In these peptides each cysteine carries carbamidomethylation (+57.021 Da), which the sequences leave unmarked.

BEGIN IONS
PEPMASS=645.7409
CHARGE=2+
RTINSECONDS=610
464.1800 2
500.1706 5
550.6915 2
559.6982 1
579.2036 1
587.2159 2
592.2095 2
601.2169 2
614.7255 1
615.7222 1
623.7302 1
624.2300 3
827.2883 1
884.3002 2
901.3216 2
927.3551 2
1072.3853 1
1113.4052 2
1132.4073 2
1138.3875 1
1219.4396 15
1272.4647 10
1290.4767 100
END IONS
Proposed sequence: ASSAAQSDAGDTTA plus a calcium ion in place of two protons (+37.947 Da), site not determined
Assignment confidence: 0.40
Could also be: other, 0.60
Precursor neutral mass: 1289.467 Da
Annotated peaks: parent = 1290.4767, y_13 = 1219.4396, y_12 = 1132.4073, b_10 = 884.3002, b_9 = 827.2883

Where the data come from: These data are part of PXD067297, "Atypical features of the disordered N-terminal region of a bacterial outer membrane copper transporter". Organism of origin: Caulobacter vibrioides NA1000. Recorded for this sample: strain: NA1000; medium: PYE. Protease for the digest: trypsin. The spectra were recorded on timsTOF Pro.